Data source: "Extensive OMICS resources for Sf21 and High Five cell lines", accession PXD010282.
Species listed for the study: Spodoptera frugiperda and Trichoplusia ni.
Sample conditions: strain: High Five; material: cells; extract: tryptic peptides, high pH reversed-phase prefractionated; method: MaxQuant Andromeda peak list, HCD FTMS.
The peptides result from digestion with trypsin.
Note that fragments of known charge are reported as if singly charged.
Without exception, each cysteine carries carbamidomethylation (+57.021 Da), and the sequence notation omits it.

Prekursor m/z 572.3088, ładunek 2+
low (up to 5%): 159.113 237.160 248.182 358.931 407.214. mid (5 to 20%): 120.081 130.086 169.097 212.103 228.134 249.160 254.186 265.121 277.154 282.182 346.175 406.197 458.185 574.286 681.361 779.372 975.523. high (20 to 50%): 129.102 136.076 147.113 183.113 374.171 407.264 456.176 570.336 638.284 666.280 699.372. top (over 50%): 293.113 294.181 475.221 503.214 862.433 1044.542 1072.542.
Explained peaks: y8 1044.542, y6 862.433, y2 294.181, int(S[-18.0106]IYE) 475.221, int(YE) 293.113, immonium Y 136.076, y5 699.372, y1 147.113, y3 407.264, y4 570.336, int(YEY) 456.176, y1-H2O 129.102, int(S[-18.0106]I) 183.113, y2-NH3 277.154, immonium F 120.081, int(S[-18.0106]IY) 346.175, int(IYE) 406.197, y5-H2O 681.361, b3 282.182, a3 254.186, y7 975.523, y1-NH3 130.086, b2 169.097, b5 574.286, int(YE-CO) 265.121
Sequence: VS[-18.0106]IYEYLFK
Assignment confidence: 90%
Elemental formula: C58H82N10O14
Matched intensity: 69%
Protein's organism: Trichoplusia ni
Measured neutral mass: 1142.603 Da